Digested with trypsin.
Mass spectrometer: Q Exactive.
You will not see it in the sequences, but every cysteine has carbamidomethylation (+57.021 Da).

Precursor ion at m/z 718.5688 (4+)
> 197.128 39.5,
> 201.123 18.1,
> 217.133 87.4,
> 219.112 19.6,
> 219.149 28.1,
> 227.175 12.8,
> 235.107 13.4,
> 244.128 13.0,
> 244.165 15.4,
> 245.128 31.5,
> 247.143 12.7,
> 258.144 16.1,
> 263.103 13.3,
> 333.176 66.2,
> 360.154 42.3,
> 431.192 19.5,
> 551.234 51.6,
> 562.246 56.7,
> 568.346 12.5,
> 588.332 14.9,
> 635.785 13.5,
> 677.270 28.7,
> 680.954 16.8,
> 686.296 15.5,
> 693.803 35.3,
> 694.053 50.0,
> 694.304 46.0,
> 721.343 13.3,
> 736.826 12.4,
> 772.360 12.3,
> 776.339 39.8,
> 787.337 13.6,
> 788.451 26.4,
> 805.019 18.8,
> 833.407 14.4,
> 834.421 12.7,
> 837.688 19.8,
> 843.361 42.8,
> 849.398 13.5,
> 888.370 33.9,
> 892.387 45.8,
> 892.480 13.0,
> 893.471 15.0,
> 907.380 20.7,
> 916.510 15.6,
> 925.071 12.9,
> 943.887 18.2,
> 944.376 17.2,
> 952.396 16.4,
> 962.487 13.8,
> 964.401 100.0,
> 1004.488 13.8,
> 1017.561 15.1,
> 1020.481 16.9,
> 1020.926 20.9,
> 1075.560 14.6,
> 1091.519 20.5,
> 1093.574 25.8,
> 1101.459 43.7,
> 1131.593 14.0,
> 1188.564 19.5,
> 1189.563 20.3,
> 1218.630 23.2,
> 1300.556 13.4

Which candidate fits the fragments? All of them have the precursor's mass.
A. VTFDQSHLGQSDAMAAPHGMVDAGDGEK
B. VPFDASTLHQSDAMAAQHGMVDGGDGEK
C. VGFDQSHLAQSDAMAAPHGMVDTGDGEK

Candidate B, VPFDASTLHQSDAMAAQHGMVDGGDGEK. The counts of b and y ions that match are 4 for A, 19 for B and 1 for C.

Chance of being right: 0.99
Labelled peaks: y10 (964.401) | int. PF-28 (217.133) | y3 (333.176) | y6 (562.246) | y11^2 (551.234) | y27^4+i (694.053) | y27^4+2i (694.304) | y26^3 (892.387) | y11 (1101.459) | y25^3 (843.361) | int. PFD (360.154) | y8 (776.339) | b2 (197.128) | y27^4 (693.803) | y18^2 (888.370) | int. PF (245.128) | y7 (677.270) | y20^2 (1020.926) | y9 (907.380) | int. PFDA (431.192) | y24^3 (805.019) | y19-17^2 (943.887) | y20^3 (680.954) | y19^2 (952.396) | y2-18 (258.144) | y14^2 (686.296) | y16^2 (787.337) | int. FD-28 (235.107) | y13 (1300.556) | int. FD (263.103)